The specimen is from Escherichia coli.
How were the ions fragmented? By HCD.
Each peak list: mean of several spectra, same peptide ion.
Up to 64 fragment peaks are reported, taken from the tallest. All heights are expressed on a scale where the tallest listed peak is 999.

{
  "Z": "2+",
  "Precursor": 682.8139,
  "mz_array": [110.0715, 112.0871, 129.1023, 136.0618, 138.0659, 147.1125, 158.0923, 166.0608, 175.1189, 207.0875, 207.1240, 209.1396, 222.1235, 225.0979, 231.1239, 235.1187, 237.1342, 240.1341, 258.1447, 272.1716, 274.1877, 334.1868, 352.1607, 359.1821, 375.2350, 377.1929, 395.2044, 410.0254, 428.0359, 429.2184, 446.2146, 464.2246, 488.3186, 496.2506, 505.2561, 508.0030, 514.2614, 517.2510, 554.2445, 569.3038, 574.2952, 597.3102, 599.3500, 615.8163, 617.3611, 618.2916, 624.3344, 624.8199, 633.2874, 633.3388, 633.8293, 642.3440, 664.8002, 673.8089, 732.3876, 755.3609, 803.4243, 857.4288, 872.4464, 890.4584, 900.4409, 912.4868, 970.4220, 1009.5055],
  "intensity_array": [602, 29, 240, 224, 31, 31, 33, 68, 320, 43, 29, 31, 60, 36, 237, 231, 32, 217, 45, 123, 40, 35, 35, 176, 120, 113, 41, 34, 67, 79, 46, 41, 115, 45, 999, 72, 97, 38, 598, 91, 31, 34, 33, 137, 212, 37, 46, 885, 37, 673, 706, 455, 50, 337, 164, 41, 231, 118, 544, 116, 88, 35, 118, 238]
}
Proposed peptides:
1. EKHS(+79.97)ADEITVR, probability 99%
Mods: phosphorylation on S4
Formula: C53H90N17O23P
Theoretical neutral mass: 1363.6133 Da
Source protein: FMN-dependent NADH:quinone oxidoreductase (azoR, P41407)
Position in protein: 31-41
Residues whose order the peaks leave open: none
Peaks accounted for:
110.0715: immonium H
112.0871: immonium R-NH3
158.0923: y1-NH3
175.1189: y1
240.1341: b2-H2O
258.1447: b2
274.1877: y2
375.2350: y3
377.1929: b3-H2O
395.2044: b3
464.2246: b4-H3PO4
488.3186: y4
505.2561: y9-H3PO4 2+
554.2445: y9 2+
569.3038: y10-H3PO4 2+
599.3500: y5-H2O
617.3611: y5
618.2916: y10 2+
633.8293: p-H3PO4 2+
673.8089: p-H2O 2+
732.3876: y6
803.4243: y7
872.4464: y8-H3PO4
970.4220: y8
1009.5055: y9-H3PO4